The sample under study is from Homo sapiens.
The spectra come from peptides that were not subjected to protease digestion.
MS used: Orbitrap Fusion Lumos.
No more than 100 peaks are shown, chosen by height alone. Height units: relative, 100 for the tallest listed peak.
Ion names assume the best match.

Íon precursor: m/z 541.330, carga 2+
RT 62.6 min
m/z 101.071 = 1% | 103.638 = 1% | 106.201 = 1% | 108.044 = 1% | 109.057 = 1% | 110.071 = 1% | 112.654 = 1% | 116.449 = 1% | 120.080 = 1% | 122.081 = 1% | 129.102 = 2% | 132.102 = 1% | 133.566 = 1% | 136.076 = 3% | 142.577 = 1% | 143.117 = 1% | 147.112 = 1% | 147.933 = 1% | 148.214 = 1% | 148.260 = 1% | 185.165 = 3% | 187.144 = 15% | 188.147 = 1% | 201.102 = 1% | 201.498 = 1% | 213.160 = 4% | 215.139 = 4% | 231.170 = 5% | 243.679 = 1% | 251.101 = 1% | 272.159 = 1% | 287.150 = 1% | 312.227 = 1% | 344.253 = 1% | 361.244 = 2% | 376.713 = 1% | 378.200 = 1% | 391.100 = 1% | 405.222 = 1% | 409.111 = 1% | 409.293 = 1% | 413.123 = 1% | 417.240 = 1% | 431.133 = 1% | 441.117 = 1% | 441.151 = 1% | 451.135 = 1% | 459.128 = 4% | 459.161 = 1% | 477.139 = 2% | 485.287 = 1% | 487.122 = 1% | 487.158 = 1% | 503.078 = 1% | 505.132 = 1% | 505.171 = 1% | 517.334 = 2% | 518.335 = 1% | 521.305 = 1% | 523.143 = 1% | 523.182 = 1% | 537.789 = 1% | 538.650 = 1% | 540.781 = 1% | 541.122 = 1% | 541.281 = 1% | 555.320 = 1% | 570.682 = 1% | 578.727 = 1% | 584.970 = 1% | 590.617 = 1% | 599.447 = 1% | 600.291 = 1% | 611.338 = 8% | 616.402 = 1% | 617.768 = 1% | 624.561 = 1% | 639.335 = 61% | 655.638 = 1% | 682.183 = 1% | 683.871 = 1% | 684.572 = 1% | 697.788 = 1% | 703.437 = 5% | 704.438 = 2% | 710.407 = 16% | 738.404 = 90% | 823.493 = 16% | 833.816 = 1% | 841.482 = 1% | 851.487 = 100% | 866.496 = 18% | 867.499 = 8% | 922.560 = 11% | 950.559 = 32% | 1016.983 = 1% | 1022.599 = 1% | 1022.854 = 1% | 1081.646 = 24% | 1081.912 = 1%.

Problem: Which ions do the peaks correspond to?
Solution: 851.487 b7, 738.404 b6, 639.335 b5, 950.559 b8, 1081.646 prec, 823.493 a7, 710.407 a6, 922.560 a8, 611.338 a5, 231.170 y2, 213.160 y2-H2O, 287.150 b2-NH3, 120.080 imm F, 344.253 y3, 312.227 internal-VLV, 417.240 b7-H2O^2, 132.102 y1, 405.222 b3, 110.071 imm H

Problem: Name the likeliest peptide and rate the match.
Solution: FRTPHVLVL
Confidence in the match: probable, 95%

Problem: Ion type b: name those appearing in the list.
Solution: b3, b5, b6, b7 and b8.

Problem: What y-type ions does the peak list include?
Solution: y1, y2 and y3.

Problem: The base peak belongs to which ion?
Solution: At m/z 851.487: b7, corresponding to the first 7 residues (FRTPHVL), charge 1+.